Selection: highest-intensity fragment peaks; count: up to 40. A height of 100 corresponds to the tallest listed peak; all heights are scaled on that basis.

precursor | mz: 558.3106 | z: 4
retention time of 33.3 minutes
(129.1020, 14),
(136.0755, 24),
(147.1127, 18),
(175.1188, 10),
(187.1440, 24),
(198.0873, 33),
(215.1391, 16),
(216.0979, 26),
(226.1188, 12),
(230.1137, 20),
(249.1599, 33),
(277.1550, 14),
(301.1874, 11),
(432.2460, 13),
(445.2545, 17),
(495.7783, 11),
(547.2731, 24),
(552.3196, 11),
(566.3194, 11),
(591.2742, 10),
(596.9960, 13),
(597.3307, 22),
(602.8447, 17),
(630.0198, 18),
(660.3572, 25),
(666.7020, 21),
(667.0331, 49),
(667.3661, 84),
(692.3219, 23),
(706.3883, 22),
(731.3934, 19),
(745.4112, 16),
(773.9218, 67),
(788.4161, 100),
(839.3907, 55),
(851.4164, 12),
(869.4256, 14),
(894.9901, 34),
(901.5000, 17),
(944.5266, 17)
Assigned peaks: y1 +R (175.1188), y8^2+ (495.7783), y9^2+ +L (552.3196), y10^2+ +T (602.8447), y11^2+ +E (667.3661), y13^2+ +GV (745.4112), y14^2+ +G (773.9218), y16^2+ +GK[+57.0215] (894.9901), y16^3+ (596.9960), y17^2+ +V (944.5266), y17^3+ (630.0198), y19^3+ +TQ (706.3883), b2 +IT (215.1391), a2 (187.1440), y16^3+ M+1 (597.3307)
Peptide call: ITQVGK[+57.0215]GGVETLTPISFNRR
Reliability: favoured, 75%

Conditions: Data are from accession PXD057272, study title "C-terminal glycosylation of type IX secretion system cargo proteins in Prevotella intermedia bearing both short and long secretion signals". Taxonomy: Prevotella intermedia ATCC 25611 = DSM 20706. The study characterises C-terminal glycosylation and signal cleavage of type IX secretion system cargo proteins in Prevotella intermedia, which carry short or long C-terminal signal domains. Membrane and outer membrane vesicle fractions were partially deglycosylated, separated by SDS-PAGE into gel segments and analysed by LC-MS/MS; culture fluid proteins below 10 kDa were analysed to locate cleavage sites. The sample: strain: ATCC 25611; medium: brain-heart infusion and tryptic soy broth with hemin, vitamin K and cysteine; time: 24 h growth. Enzyme used for proteolysis: trypsin. The data come from Orbitrap Fusion Lumos.